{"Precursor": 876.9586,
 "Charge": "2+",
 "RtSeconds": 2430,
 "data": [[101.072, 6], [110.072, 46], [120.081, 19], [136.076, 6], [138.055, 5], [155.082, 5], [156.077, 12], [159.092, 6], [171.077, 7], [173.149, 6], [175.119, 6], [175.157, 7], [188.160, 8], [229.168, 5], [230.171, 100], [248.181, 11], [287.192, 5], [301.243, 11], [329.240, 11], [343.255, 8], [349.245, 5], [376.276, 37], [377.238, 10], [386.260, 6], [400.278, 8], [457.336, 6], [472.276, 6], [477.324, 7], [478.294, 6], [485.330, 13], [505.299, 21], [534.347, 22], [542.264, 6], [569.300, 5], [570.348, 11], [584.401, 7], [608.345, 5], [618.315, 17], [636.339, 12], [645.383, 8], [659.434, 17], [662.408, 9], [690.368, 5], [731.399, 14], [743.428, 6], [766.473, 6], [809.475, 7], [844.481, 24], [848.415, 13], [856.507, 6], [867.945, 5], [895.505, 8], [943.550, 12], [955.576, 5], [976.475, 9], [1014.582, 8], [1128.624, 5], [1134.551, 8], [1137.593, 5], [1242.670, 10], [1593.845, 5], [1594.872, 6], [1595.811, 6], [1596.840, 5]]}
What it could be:
1) [+229.1629]-IC[+57.0215]DLLVANNHFAH [firm]
Precursor error: +2.6 ppm
Share of listed intensity explained: 40%
Cleavages seen: 10 of 12
Species: Homo sapiens
Measured neutral mass: 1751.903 Da
Fragment matches:
  110.072 immonium H
  120.081 immonium F
  156.077 y1
  230.171 intact tag
  343.255 b1
  618.315 b3
  690.368 b10²⁺
  731.399 b4
  844.481 b5
  867.945 precursor-H2O²⁺
  943.550 b6
  1014.582 b7
  1128.624 b8
  1242.670 b9

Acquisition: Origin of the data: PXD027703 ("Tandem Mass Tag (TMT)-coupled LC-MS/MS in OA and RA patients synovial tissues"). The material is from Homo sapiens. Sample details: run type: fraction series; material: synovial tissue; mixed groups: rheumatoid arthritis pools and osteoarthritis pools; extract: high pH reversed-phase peptide fraction. Cleaved with trypsin. How were the spectra acquired? On Q Exactive, using HCD.